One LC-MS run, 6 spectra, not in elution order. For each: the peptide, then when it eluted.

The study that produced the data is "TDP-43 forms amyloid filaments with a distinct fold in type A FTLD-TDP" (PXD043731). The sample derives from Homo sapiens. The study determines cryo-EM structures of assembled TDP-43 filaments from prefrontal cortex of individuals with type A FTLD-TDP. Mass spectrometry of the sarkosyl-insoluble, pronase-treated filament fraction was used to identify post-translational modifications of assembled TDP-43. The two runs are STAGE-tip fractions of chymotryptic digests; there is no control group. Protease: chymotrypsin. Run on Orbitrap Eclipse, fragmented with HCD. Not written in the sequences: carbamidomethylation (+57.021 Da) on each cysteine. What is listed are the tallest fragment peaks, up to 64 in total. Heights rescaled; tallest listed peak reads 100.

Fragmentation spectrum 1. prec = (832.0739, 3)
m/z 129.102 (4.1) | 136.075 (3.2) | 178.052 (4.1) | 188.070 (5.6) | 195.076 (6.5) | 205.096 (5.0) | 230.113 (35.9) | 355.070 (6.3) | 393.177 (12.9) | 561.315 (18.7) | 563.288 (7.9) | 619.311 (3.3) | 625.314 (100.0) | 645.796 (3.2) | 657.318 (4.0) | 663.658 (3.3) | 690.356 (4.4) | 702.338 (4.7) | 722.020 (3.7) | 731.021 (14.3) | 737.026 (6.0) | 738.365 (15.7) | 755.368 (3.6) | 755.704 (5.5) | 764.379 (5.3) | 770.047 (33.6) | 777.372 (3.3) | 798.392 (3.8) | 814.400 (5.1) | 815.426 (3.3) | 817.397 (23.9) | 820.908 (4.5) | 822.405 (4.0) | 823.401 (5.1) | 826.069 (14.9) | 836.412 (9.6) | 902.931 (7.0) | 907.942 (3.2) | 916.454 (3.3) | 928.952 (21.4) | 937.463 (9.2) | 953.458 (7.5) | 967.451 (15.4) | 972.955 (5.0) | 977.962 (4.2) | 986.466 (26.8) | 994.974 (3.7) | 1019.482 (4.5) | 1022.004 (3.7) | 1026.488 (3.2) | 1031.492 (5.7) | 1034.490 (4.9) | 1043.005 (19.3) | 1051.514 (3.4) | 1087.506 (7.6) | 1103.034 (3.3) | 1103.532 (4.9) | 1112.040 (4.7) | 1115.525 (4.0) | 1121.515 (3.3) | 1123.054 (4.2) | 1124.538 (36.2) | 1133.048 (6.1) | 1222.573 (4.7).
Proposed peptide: TQYIDGQGRPRTSQSEETRVW
Estimated confidence: 0.99
Could also be: none found
Matched peaks: 205.096 -> y1; 561.315 -> y4; 690.356 -> y5; 1034.490 -> y8; 1121.515 -> y9; 1222.573 -> y10; 738.365 -> y12++; 937.463 -> y16++; 994.974 -> y17++; 1051.514 -> y18++; 1133.048 -> y19++; 755.704 -> y19+++; 798.392 -> y20+++; 230.113 -> b2; 393.177 -> b3; 1019.482 -> b9; 902.931 -> b16++; 967.451 -> b17++; 836.412 -> y14-NH3++; 928.952 -> y16-NH3++; 986.466 -> y17-NH3++; 1043.005 -> y18-NH3++; 1124.538 -> y19-NH3++; 1087.506 -> b19-NH3++; 826.069 -> precursor-H2O+++; 136.075 -> imm(Y)
RT: 41.5 min

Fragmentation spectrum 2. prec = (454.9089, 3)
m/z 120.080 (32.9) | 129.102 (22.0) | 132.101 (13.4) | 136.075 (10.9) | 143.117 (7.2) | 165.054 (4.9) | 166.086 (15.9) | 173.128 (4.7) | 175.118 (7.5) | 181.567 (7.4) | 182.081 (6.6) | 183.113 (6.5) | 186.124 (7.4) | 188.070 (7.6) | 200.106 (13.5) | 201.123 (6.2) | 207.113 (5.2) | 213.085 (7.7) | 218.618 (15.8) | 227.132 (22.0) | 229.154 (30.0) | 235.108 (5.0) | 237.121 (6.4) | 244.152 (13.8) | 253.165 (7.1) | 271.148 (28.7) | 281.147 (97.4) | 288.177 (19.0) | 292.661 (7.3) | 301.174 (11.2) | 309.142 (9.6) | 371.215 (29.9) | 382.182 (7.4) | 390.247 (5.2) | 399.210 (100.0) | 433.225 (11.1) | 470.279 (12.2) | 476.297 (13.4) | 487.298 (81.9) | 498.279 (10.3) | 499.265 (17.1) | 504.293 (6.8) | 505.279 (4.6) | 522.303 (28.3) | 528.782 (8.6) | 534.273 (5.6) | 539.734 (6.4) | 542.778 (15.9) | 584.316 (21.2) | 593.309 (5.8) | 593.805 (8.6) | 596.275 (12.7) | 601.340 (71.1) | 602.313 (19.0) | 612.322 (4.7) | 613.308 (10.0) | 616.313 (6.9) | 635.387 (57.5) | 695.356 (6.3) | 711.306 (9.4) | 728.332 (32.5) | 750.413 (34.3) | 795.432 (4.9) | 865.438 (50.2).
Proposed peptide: RNQVDDIRSFL
Estimated confidence: 0.99
Could also be: none found
Matched peaks: 132.101 -> y1; 522.303 -> y4; 635.387 -> y5; 750.413 -> y6; 865.438 -> y7; 433.225 -> y7++; 271.148 -> b2; 399.210 -> b3; 200.106 -> b3++; 498.279 -> b4; 613.308 -> b5; 728.332 -> b6; 499.265 -> b8++; 542.778 -> b9++; 616.313 -> b10++; 504.293 -> y4-H2O; 505.279 -> y4-NH3; 382.182 -> b3-NH3; 596.275 -> b5-NH3; 711.306 -> b6-NH3; 371.215 -> a3; 470.279 -> a4; 207.113 -> internal SF-CO; 235.108 -> internal SF; 120.080 -> imm(F)
RT: 77.7 min

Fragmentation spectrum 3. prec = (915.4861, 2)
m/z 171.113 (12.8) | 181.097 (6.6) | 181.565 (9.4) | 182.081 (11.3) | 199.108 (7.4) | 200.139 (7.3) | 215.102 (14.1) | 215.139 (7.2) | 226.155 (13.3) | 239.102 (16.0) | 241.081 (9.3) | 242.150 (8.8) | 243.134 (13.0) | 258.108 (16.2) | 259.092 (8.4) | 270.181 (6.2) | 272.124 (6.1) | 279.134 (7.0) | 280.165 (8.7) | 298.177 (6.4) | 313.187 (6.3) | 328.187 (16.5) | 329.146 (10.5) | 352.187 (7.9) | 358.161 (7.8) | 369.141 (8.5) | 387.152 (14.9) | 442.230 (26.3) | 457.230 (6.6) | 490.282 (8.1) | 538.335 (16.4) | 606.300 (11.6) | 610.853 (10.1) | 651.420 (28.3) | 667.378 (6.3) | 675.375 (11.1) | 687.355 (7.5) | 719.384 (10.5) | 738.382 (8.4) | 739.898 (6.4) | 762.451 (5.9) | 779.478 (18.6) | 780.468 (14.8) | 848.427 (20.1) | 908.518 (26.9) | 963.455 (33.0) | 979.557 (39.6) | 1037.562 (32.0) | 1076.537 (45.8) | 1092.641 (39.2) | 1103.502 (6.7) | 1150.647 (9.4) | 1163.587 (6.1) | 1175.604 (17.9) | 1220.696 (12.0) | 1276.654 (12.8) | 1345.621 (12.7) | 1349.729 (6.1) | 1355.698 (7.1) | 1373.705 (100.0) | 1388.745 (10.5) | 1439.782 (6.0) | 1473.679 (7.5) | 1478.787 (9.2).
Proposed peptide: LGVGDPKIGAAIQEELGY
Estimated confidence: 0.99
Could also be: none found
Matched peaks: 182.081 -> y1; 239.102 -> y2; 352.187 -> y3; 1163.587 -> y11; 1388.745 -> y13; 171.113 -> b2; 270.181 -> b3; 442.230 -> b5; 667.378 -> b7; 780.468 -> b8; 908.518 -> b10; 979.557 -> b11; 490.282 -> b11++; 1092.641 -> b12; 1220.696 -> b13; 610.853 -> b13++; 1349.729 -> b14; 675.375 -> b14++; 1478.787 -> b15; 739.898 -> b15++; 762.451 -> b8-H2O; 242.150 -> internal IGA; 272.124 -> internal VGD; 313.187 -> internal AIQ; 329.146 -> internal GVGD; 369.141 -> internal QEE-H2O; 387.152 -> internal QEE; 538.335 -> internal PKIGAA
Likely interfering peptide: VDLEPTVIDEIRNGPY, charge 2, m/z 915.47; its peaks: 215.102 -> b2; 279.134 -> y2; 328.187 -> b3; 457.230 -> b4; 606.300 -> y5; 719.384 -> y6; 848.427 -> y7; 963.455 -> y8; 1076.537 -> y9; 1175.604 -> y10; 1276.654 -> y11; 1373.705 -> y12
RT: 100.5 min

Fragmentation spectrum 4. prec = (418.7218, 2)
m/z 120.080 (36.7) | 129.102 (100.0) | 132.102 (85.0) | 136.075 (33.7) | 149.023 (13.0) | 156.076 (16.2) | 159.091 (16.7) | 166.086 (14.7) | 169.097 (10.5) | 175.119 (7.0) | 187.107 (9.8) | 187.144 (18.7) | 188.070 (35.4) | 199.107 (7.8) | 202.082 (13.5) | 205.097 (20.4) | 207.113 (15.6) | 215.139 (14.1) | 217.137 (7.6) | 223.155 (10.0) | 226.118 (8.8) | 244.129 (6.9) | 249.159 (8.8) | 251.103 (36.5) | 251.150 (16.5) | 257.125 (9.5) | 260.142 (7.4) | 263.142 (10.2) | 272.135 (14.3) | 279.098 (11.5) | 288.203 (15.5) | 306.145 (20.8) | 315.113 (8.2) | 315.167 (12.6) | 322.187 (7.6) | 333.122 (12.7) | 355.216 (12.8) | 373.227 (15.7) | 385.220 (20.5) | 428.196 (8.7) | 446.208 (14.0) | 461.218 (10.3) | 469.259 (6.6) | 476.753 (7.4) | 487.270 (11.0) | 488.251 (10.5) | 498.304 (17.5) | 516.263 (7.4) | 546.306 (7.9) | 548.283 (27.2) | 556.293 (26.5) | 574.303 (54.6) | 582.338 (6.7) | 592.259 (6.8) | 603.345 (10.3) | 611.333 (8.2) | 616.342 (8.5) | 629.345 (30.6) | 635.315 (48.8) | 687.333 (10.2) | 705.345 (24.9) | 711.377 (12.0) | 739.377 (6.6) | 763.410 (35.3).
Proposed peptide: KMIGGSML
Estimated confidence: 0.99
Could also be: none found
Matched peaks: 132.102 -> y1; 263.142 -> y2; 260.142 -> b2; 373.227 -> b3; 487.270 -> b5; 574.303 -> b6; 705.345 -> b7; 446.208 -> y5-H2O; 355.216 -> b3-H2O; 207.113 -> b4-NH3++; 469.259 -> b5-H2O; 556.293 -> b6-H2O; 687.333 -> b7-H2O; 546.306 -> a6; 202.082 -> internal GGS; 315.167 -> internal IGGS; 333.122 -> internal GGSM
RT: 52.0 min

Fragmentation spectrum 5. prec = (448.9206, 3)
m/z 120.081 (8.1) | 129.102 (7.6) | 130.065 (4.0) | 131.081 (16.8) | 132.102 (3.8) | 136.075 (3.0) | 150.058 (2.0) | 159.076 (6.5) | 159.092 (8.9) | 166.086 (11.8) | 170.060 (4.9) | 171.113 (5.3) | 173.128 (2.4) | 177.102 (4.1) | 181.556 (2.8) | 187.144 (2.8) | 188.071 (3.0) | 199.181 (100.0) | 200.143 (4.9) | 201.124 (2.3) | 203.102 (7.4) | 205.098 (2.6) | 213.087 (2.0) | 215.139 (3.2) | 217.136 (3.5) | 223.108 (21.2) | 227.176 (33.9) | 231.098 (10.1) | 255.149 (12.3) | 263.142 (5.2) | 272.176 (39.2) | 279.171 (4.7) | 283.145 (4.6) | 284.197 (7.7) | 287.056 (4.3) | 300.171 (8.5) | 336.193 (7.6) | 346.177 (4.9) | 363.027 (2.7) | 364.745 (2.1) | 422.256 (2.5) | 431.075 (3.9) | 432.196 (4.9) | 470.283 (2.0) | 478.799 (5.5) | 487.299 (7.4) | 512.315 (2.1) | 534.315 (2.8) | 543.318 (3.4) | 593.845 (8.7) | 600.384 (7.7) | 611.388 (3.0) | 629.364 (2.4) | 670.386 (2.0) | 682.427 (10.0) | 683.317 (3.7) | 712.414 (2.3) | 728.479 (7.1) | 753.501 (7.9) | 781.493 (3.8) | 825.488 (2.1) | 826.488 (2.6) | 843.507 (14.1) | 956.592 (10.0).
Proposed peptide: SATELDKIRQAL
Estimated confidence: 0.99
Could also be: none found
Matched peaks: 132.102 -> y1; 487.299 -> y4; 600.384 -> y5; 728.479 -> y6; 364.745 -> y6++; 843.507 -> y7; 422.256 -> y7++; 956.592 -> y8; 478.799 -> y8++; 543.318 -> y9++; 593.845 -> y10++; 629.364 -> y11++; 159.076 -> b2; 825.488 -> y7-H2O; 826.488 -> y7-NH3; 470.283 -> y8-NH3++; 534.315 -> y9-H2O++; 131.081 -> a2
RT: 71.4 min

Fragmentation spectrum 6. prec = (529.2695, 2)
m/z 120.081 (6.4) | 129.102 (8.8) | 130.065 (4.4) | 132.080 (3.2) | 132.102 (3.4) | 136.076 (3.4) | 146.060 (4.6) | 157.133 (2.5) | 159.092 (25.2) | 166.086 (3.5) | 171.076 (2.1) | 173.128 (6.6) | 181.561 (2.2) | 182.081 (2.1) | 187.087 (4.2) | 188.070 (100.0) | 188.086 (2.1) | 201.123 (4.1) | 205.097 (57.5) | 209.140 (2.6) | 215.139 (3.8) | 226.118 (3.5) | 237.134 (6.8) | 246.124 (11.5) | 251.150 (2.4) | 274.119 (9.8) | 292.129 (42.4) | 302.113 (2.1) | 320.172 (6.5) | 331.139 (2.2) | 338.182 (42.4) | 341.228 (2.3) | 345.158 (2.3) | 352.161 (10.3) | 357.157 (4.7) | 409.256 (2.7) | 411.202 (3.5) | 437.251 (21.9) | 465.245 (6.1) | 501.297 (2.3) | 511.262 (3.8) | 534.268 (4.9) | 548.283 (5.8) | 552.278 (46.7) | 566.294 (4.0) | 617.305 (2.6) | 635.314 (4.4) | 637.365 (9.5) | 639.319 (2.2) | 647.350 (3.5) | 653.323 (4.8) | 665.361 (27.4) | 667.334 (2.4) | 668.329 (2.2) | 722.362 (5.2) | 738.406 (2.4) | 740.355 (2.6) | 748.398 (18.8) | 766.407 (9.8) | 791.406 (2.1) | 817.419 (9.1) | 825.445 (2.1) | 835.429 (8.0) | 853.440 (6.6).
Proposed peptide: SLHVDITSW
Estimated confidence: 0.99
Could also be: none found
Matched peaks: 205.097 -> y1; 292.129 -> y2; 201.123 -> b2; 338.182 -> b3; 437.251 -> b4; 552.278 -> b5; 665.361 -> b6; 766.407 -> b7; 853.440 -> b8; 187.087 -> y1-H2O; 274.119 -> y2-H2O; 320.172 -> b3-H2O; 534.268 -> b5-H2O; 647.350 -> b6-H2O; 748.398 -> b7-H2O; 835.429 -> b8-H2O; 173.128 -> a2; 409.256 -> a4; 637.365 -> a6; 825.445 -> a8; 209.140 -> internal HV-CO; 215.139 -> internal IT; 237.134 -> internal HV; 251.150 -> internal LH; 352.161 -> internal HVD; 465.245 -> internal LHVD; 159.092 -> imm(W)
RT: 83.9 min